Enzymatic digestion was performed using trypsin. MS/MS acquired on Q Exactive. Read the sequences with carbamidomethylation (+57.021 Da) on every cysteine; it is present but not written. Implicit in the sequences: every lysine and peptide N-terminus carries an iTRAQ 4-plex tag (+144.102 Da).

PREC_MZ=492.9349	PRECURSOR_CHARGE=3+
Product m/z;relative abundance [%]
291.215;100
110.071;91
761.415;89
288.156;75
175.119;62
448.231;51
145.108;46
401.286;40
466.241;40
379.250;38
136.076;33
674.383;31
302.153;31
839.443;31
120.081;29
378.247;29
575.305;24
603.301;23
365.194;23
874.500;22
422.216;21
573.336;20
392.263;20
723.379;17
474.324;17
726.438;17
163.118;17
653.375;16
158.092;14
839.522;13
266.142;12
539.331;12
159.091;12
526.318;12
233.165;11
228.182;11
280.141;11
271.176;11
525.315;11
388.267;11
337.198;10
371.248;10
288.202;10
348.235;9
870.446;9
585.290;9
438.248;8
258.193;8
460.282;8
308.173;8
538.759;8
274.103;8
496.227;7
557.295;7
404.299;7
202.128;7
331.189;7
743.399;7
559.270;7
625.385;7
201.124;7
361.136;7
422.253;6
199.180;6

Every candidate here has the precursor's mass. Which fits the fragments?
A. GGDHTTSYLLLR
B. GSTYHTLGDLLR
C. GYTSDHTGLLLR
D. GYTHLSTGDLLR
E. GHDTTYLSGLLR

Best fit: D
Tally of matched b and y ions: 5 for A, 6 for B, 7 for C, 13 for D and 5 for E.

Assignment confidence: 99%
Peak identities:
* 175.12 = y1
* 288.20 = y2
* 401.29 = y3
* 573.34 = y5
* 674.38 = y6
* 761.42 = y7
* 874.50 = y8
* 202.13 = b1
* 365.19 = b2
* 466.24 = b3
* 603.30 = b4
* 302.15 = b4(2+)
* 538.76 = b9(2+)
* 158.09 = y1-NH3
* 271.18 = y2-NH3
* 743.40 = y7-H2O
* 448.23 = b3-H2O
* 585.29 = b4-H2O
* 337.20 = a2
* 438.25 = a3
* 575.31 = a4
* 201.12 = int LS
* 274.10 = int TGD
* 361.14 = int STGD
* 110.07 = immonium H
* 136.08 = immonium Y
* 145.11 = whole tag